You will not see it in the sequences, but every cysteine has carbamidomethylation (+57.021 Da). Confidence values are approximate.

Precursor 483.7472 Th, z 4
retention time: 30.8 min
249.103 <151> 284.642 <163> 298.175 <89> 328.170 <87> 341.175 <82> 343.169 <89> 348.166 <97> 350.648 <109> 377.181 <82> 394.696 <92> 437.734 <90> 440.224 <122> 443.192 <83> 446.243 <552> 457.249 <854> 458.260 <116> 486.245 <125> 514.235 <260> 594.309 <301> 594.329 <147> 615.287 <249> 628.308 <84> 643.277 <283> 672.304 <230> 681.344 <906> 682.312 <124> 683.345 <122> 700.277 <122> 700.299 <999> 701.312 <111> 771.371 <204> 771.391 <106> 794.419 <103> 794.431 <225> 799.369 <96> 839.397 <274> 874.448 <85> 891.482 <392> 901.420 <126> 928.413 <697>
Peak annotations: 298.175 is internal PLS, 328.170 is b3, 341.175 is y6++, 343.169 is y3-NH3, 350.648 is b7++, 437.734 is y8-NH3++, 440.224 is y4-NH3, 443.192 is b4, 446.243 is y8++, 457.249 is y4, 514.235 is b5, 594.309 is y5, 615.287 is a6, 643.277 is b6, 672.304 is a7, 681.344 is y6, 700.299 is b7, 771.371 is a8, 794.431 is y7, 799.369 is b8, 874.448 is y8-NH3, 891.482 is y8, 928.413 is b9
Possible sequences:
1. GNRDAEGVEIPLSHPNAR: 99%
Modifications: none
Calculated mass: 1930.9609 Da
Bonds covered: 12 of 17
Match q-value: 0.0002
Species: Candidatus Lokiarchaeum
Observed mass: 1930.960 Da
Residues whose order the peaks leave open: G1-R3, P15-R18

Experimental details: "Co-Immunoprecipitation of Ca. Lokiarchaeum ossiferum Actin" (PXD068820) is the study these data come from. Sample from Candidatus Lokiarchaeum ossiferum. Mild formaldehyde crosslinking, detergent lysis, anti-Lokiactin or IgG magnetic-bead IP; on-bead LysC/trypsin digestion, C18 StageTips; nanoLC (Aurora C18, 60 min gradient) on timsTOF HT in DDA-PASEF mode; FragPipe label-free quantification. Recorded for this sample: material: formaldehyde-crosslinked cell lysate; treatment: anti-Lokiactin antibody pull-down; extract: immunoprecipitation, on-bead digest. For digestion, trypsin was used. The spectra were recorded on timsTOF HT.